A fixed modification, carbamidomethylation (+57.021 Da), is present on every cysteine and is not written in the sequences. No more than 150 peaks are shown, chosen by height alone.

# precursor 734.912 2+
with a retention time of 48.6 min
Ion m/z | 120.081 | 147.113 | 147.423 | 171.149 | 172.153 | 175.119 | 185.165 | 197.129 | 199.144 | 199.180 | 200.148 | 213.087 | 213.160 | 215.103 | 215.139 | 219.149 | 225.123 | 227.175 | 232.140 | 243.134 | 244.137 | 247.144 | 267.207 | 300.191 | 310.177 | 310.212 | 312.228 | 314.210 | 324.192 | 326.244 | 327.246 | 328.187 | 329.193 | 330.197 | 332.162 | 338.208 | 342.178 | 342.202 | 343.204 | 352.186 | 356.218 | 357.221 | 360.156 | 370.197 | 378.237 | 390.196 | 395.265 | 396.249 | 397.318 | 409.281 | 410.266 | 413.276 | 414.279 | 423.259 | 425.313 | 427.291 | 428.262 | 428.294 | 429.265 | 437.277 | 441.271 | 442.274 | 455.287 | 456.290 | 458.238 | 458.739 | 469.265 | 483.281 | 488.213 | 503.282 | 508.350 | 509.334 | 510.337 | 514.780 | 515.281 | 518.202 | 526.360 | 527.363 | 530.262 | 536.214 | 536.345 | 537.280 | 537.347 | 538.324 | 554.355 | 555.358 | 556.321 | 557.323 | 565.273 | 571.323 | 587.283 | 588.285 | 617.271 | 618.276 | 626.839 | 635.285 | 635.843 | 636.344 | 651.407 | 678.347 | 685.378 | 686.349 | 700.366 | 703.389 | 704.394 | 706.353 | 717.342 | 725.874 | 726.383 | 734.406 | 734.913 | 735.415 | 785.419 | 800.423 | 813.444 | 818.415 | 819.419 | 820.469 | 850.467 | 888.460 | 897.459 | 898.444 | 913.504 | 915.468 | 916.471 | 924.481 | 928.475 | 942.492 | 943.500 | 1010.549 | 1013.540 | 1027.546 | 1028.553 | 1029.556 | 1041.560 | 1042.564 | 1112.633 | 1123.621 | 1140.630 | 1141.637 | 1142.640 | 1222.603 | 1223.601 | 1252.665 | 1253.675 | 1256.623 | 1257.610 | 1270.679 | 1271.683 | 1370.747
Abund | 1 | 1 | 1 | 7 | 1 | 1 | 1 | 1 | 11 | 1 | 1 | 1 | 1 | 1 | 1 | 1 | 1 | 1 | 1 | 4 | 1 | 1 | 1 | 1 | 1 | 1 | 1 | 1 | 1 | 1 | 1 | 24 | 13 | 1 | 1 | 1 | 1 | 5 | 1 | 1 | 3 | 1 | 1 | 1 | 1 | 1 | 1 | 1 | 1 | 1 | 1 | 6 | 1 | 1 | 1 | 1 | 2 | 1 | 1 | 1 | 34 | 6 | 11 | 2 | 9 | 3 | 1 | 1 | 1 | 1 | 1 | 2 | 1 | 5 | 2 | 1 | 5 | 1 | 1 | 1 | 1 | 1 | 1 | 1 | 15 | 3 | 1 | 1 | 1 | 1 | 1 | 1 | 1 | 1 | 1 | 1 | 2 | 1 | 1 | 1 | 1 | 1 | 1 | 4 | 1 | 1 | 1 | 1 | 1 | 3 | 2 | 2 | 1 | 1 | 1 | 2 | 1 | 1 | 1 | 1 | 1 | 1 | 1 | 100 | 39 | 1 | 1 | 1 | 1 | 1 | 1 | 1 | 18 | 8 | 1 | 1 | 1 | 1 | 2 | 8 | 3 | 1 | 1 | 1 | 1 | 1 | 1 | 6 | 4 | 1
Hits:
1) VVEILPDFQVPGR	confident, 99%
Modifications: none
Chemical formula: C68H109N17O19
Share of listed intensity explained: 90%
Bonds covered: 12 of 12
Precursor neutral mass: 1467.809 Da
Fragment matches:
  120.081 F immonium
  171.149 a2
  172.153 a2 isotope
  175.119 y1
  197.129 VP internal
  199.144 b2
  199.180 IL-CO internal
  200.148 b2 isotope
  213.087 PD internal
  215.139 EI-CO internal
  225.123 EI-H2O internal
  227.175 IL internal
  232.140 y2
  243.134 EI internal
  244.137 EI internal isotope
  300.191 a3
  310.177 b3-H2O
  324.192 VEI-H2O internal
  328.187 b3
  338.208 EIL-H2O internal
  342.202 VEI internal
  343.204 VEI internal isotope
  356.218 EIL internal
  357.221 EIL internal isotope
  360.156 PDF internal
  413.276 a4
  414.279 a4 isotope
  423.259 b4-H2O
  428.262 y4
  429.265 y4 isotope
  441.271 b4
  442.274 b4 isotope
  455.287 VEIL internal
  456.290 VEIL internal isotope
  458.238 y8++
  458.739 y8++ isotope
  488.213 PDFQ internal
  514.780 y9++
  515.281 y9++ isotope
  526.360 a5
  527.363 a5 isotope
  536.345 b5-H2O
  537.347 b5-H2O isotope
  554.355 b5
  555.358 b5 isotope
  556.321 y5
  557.323 y5 isotope
  571.323 y10++
  587.283 PDFQV internal
  588.285 PDFQV internal isotope
  626.839 y11-H2O++
  635.843 y11++
  636.344 y11++ isotope
  651.407 b6
  685.378 y12++
  703.389 y6
  704.394 y6 isotope
  734.913 precursor++
  735.415 precursor++ isotope
  818.415 y7
  819.419 y7 isotope
  897.459 y8-H2O
  898.444 y8-NH3
  913.504 b8
  915.468 y8
  916.471 y8 isotope
  1010.549 y9-H2O
  1028.553 y9
  1029.556 y9 isotope
  1041.560 b9
  1042.564 b9 isotope
  1112.633 a10
  1140.630 b10
  1141.637 y10
  1142.640 y10 isotope
  1252.665 y11-H2O
  1253.675 y11-H2O isotope
  1270.679 y11
  1271.683 y11 isotope

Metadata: Conditions of this sample: run type: standard. Ions fragmented via HCD. These are synthetic peptides, not a digest.